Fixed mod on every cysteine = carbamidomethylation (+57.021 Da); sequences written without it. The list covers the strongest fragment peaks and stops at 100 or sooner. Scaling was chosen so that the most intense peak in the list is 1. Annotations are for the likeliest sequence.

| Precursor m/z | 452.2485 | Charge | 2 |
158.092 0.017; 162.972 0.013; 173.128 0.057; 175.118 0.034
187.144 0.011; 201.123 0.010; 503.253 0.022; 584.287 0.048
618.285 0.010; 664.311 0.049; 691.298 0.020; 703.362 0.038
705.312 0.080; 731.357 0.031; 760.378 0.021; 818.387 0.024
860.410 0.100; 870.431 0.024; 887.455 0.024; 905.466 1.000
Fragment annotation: [(175.12, "y1+ +R"), (503.25, "y5+"), (703.36, "y7+ +SL"), (201.12, "b2+ +SL"), (158.09, "y1-NH3+"), (173.13, "a2+")]
Candidate: SLSLAAEGR - 0.90
Modifications: none; Theoretical neutral mass: 902.4821 Da; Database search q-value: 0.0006; Source protein: Isoform 3 of ATP-dependent DNA helicase PIF1 (PIF1, Q9H611-3); Protein positions: 619-627; Species: Homo sapiens; Observed mass: 902.482 Da

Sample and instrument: Taxon: Homo sapiens. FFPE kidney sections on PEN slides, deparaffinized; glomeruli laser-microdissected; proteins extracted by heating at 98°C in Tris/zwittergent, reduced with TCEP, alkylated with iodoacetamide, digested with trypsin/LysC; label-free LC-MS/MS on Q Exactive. Conditions of this sample: material: kidney glomeruli (laser-microdissected, FFPE biopsy); clinical group: control (time zero kidney transplant). Enzymatic digestion was performed using trypsin. Instrument: Q Exactive.